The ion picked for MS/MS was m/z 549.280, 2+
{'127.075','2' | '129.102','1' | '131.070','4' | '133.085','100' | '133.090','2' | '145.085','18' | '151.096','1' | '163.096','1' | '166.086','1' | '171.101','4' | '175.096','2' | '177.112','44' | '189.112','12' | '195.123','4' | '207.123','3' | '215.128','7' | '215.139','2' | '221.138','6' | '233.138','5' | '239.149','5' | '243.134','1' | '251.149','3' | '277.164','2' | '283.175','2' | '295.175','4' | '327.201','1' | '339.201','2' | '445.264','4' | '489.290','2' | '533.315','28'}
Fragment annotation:
ion	m/z
y1 +F	166.086
b2 +LE	243.134
a2	215.139
Top hit: LETEM[Oxidation]KIAF (90%)
Modified residues: oxidation on M5
Elemental formula: C49H80N10O16S
Theoretical neutral mass: 1096.5474 Da
Intensity explained: 1%
Backbone bonds with an ion: 2 of 8
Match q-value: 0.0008
Protein: Transcriptional protein SWT1 (SWT1, Q5T5J6)
Precursor neutral mass: 1096.545 Da

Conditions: Sample source (organism): Homo sapiens. The study tests how the acetonitrile concentration used to elute MHC class I ligands from C18 cartridges changes which ligands are recovered, including modified peptides and allele-specific ligands. Immunoprecipitated MHC eluates from one cell line lysate were split and eluted with 5%, 20%, 35%, 50% acetonitrile or a sequential mix. The data also support a new MHC class I ligand prediction algorithm. Conditions of this sample: strain: LP-1; material: cell line MHC class I immunopeptides; extract: sequential acetonitrile elution (mix). Take into account that no protease digestion was applied to these peptides. Peptides were fragmented with HCD and the spectra were recorded on Q Exactive.